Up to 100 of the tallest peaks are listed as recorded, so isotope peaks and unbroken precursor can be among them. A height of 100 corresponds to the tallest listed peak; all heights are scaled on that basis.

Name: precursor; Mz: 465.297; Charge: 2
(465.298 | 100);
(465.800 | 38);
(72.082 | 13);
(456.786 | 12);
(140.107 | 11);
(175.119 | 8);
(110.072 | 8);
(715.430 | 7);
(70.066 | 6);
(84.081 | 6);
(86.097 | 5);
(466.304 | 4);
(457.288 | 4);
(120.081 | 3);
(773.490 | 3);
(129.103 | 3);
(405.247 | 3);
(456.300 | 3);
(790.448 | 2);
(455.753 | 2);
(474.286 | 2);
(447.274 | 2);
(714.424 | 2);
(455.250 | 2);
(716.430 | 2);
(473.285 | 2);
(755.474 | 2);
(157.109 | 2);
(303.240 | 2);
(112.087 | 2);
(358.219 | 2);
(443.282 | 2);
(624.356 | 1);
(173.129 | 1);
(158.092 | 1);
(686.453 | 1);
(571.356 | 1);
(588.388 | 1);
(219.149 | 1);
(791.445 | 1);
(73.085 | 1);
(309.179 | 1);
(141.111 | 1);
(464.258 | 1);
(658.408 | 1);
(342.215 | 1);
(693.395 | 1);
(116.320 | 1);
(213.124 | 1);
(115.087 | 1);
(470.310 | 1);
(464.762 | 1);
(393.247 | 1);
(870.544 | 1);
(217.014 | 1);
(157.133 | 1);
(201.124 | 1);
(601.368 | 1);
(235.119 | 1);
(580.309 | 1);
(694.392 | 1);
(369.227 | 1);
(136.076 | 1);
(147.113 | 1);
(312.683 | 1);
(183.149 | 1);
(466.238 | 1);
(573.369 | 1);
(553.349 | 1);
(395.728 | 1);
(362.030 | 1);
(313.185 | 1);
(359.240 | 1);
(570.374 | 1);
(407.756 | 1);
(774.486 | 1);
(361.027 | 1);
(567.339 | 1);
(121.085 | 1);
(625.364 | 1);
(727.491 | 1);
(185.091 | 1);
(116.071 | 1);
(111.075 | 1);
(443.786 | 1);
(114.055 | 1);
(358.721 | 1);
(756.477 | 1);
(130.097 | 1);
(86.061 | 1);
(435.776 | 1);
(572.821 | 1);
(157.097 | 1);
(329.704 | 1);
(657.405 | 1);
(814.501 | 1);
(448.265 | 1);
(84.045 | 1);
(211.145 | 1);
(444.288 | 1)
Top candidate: RSLLTK[Propionyl]R [good]
Modified residues: propionylation on K6 | Chemical formula: C40H76N14O11 | Theoretical neutral mass: 928.5818 Da | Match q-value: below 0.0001 | From protein: Steroid receptor RNA activator 1 (SRA1, Q9HD15) | Organism: Homo sapiens | Neutral mass: 928.579 Da
What each peak is:
- immonium L/I, 86.10
- immonium R-NH3, 112.09
- y1-H2O, 157.11
- y1-NH3, 158.09
- y1, 175.12
- y2-NH3, 342.22
- y2, 359.24
- p-H2O^2+, 456.30
- p-NH3^2+, 456.79
- p-NH3^2+ 13C, 457.29
- p^2+, 465.30
- p^2+ 13C, 465.80
- p^2+ 13C2, 466.30
- b4, 470.31
- b5-H2O, 553.35
- b5, 571.36
- y4, 573.37
- y5, 686.45
- b6, 755.47
- b6 13C, 756.48
- y6, 773.49
- y6 13C, 774.49

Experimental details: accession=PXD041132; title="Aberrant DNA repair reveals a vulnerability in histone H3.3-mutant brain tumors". The specimen is from Homo sapiens. Conditions of this sample: strain: U2OS; material: cells (histone gel bands from total extract). Proteins were proteolysed with trypsin. The measurements used Q Exactive HF as the mass spectrometer and HCD for fragmentation.